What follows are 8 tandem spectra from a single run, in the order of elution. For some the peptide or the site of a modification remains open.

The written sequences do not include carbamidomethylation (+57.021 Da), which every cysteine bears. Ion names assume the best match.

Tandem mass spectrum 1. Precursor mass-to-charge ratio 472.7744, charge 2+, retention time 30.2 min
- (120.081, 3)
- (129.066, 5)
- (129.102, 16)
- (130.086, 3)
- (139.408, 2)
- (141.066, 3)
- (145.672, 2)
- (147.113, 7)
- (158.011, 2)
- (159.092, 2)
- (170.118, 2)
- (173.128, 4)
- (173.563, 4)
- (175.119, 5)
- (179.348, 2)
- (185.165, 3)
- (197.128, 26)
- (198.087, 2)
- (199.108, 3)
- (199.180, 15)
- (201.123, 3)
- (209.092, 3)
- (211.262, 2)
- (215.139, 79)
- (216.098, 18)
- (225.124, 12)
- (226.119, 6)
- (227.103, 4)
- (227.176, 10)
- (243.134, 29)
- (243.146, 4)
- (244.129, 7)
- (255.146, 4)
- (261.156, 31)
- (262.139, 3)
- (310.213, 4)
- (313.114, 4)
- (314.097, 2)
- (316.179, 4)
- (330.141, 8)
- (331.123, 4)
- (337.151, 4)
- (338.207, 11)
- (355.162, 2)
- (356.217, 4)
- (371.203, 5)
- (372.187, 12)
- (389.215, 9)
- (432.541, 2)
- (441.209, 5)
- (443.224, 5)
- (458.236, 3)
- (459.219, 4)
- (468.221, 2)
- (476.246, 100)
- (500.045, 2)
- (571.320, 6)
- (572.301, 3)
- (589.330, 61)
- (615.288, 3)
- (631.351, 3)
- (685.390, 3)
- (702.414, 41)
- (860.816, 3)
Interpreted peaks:
147.113	y(1)
261.156	y(2)
389.215	y(3)
476.246	y(4)
589.330	y(5)
702.414	y(6)
243.134	b(2)
356.217	b(3)
129.102	y(1)-H2O
130.086	y(1)-NH3
243.146	y(2)-H2O
244.129	y(2)-NH3
371.203	y(3)-H2O
372.187	y(3)-NH3
458.236	y(4)-H2O
459.219	y(4)-NH3
571.320	y(5)-H2O
572.301	y(5)-NH3
685.390	y(6)-NH3
225.124	b(2)-H2O
338.207	b(3)-H2O
215.139	a(2)
173.128	int(LS-CO)
198.087	int(SQ-H2O)
199.180	int(LL-CO)
201.123	int(LS)
216.098	int(SQ)
227.176	int(LL)
330.141	int(SQN)
443.224	int(LSQN)
Match: ELLLSQNK (very strong, 98%)

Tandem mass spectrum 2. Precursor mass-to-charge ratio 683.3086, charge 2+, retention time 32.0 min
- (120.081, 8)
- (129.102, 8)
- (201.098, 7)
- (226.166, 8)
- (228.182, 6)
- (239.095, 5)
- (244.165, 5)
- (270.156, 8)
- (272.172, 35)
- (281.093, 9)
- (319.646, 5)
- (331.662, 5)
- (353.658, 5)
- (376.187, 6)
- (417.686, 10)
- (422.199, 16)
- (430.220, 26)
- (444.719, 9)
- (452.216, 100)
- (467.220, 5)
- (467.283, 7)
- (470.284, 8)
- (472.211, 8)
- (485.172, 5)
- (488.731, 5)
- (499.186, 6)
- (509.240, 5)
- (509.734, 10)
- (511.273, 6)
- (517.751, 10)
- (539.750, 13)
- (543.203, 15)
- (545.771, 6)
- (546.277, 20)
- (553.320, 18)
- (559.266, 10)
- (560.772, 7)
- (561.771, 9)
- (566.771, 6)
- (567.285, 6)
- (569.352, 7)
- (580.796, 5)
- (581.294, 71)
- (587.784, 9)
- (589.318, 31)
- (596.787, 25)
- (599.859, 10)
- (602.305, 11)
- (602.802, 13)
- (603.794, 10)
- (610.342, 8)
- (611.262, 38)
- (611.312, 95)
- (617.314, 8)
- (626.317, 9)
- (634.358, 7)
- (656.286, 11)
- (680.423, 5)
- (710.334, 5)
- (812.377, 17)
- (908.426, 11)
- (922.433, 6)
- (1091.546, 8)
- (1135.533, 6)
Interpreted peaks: nothing assigned
Match: none found

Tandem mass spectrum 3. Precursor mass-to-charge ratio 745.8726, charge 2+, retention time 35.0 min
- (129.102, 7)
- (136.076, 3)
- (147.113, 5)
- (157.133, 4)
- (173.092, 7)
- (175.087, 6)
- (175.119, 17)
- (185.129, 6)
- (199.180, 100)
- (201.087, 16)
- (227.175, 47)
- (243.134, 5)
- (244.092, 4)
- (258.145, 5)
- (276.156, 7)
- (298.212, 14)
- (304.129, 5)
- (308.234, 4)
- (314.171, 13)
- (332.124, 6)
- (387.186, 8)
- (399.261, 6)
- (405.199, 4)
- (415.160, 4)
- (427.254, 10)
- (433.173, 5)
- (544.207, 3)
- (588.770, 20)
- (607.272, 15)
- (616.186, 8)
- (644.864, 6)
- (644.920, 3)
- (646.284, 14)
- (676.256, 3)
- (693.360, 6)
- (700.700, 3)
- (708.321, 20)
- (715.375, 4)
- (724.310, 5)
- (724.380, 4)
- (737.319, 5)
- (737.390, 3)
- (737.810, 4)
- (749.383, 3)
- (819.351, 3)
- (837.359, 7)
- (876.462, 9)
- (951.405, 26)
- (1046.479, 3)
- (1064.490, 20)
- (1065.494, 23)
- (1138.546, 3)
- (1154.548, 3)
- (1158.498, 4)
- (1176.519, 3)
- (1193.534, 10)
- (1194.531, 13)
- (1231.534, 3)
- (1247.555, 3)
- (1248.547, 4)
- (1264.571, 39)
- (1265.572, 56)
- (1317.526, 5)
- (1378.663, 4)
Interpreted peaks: nothing assigned
Match: unidentified

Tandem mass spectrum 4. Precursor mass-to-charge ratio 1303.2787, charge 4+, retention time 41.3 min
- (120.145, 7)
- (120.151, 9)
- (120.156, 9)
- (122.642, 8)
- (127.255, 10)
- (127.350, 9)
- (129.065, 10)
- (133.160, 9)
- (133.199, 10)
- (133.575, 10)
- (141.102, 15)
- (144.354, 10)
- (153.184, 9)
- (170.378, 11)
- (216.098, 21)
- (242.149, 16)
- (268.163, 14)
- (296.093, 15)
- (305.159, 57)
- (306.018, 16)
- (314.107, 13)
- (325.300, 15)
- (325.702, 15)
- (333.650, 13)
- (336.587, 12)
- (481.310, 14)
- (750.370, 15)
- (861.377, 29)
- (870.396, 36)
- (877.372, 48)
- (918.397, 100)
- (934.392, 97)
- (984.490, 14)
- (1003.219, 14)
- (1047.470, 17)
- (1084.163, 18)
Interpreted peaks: nothing assigned
Match: unassigned

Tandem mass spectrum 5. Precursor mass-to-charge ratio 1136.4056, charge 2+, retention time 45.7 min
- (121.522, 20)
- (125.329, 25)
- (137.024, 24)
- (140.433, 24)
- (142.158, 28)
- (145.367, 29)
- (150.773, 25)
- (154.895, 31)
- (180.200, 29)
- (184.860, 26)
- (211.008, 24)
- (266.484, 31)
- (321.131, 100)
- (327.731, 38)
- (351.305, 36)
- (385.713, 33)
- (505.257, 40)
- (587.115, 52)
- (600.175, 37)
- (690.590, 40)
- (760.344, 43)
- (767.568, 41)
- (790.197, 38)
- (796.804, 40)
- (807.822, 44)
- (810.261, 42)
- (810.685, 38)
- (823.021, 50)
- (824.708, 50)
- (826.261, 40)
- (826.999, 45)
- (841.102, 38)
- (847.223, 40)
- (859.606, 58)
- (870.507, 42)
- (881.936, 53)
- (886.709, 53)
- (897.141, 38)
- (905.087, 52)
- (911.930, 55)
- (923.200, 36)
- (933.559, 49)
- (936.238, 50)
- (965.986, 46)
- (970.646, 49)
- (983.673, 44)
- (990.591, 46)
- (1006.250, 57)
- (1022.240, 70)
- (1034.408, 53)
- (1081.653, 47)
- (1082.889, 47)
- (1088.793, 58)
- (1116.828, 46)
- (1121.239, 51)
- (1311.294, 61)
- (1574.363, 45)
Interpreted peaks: nothing assigned
Match: unassigned

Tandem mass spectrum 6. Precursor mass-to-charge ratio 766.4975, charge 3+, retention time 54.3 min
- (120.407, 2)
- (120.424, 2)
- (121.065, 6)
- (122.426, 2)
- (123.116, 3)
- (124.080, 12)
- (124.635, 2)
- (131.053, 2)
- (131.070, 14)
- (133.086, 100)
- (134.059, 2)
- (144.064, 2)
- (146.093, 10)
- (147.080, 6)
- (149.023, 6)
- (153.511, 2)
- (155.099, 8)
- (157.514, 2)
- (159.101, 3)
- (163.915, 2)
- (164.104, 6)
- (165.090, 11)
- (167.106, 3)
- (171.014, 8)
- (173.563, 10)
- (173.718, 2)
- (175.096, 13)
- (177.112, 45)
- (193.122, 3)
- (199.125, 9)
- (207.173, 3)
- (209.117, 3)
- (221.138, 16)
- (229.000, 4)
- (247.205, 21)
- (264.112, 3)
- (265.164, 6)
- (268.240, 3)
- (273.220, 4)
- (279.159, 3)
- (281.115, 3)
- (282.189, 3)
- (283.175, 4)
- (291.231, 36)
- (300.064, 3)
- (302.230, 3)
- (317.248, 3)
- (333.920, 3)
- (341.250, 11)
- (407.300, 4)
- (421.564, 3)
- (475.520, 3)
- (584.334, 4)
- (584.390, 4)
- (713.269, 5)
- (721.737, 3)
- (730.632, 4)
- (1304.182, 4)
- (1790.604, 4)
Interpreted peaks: nothing assigned
Match: unidentified

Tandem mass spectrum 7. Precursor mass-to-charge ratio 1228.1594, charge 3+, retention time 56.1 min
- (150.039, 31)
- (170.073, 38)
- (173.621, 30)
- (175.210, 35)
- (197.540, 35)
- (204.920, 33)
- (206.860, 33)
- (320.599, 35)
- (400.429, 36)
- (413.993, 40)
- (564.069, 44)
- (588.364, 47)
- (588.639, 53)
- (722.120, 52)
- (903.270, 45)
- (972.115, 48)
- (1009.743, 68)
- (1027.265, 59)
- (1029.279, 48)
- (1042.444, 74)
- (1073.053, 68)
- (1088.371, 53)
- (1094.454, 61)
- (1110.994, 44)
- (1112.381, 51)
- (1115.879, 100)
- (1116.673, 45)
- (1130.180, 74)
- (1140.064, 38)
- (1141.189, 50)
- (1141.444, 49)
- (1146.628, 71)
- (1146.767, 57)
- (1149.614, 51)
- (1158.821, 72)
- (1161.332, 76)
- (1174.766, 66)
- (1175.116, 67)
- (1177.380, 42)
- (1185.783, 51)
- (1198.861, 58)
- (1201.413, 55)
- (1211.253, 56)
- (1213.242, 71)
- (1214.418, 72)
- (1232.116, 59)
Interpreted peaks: nothing assigned
Match: no confident match

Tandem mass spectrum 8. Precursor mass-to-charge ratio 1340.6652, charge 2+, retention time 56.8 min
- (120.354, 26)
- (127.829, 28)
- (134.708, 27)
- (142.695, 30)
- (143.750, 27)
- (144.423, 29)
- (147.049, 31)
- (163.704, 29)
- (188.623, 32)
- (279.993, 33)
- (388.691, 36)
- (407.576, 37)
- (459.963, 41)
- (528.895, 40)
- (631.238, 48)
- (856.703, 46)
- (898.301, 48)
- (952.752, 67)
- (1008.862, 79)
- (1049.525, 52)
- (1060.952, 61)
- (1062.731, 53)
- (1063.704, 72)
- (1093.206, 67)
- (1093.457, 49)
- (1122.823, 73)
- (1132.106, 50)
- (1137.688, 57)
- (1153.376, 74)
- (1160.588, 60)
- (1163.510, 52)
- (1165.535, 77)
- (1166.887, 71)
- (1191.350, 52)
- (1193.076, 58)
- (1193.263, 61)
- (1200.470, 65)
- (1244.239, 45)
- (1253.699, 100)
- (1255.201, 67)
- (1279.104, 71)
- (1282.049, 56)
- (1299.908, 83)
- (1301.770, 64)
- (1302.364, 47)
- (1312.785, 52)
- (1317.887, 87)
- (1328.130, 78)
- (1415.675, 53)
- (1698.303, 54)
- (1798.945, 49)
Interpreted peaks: nothing assigned
Match: no peptide assigned

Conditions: The proteins had been digested by trypsin. The peptides were measured on Orbitrap Fusion.